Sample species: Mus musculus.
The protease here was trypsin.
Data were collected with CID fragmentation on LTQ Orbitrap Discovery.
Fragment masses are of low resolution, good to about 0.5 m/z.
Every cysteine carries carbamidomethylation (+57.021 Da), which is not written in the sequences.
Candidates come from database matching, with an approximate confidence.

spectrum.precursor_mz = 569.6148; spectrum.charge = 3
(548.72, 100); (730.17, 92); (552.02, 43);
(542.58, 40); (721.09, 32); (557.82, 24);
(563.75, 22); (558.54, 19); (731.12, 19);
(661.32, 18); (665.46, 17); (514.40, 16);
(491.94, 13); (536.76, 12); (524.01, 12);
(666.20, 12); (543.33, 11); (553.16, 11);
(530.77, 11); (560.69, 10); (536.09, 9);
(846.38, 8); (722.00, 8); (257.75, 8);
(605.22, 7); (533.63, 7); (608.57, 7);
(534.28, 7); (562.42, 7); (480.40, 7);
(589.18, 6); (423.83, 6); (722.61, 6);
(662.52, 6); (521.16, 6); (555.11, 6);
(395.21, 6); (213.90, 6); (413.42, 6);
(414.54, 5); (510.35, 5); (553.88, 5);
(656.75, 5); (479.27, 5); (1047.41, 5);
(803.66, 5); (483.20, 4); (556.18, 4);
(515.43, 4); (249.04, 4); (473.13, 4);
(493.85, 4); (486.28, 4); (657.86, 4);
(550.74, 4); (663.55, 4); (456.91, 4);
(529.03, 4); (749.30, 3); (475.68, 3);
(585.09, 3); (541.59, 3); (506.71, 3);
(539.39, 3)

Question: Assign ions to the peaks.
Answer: y(5) 661.32, y(7) 846.38, y(7) 2+ 423.83, y(9) 2+ 552.02, y(11) 2+ 665.46, y(12) 2+ 730.17, y(13) 3+ 536.09, b(2) 249.04, b(5) 605.22, b(9) 2+ 524.01, parent-H2O 3+ 563.75

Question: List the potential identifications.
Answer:
1) TM(ox)ENLKQGQFTHTR, near certain

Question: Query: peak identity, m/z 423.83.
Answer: That's y(7) 2+ at m/z 423.83, in other words the last 7 residues (GQFTHTR), charge 2+.

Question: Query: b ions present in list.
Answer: b2, b5 and b9.

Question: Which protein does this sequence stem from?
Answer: Ryanodine receptor 2 (Ryr2, E9Q401), residues 3070 to 3083.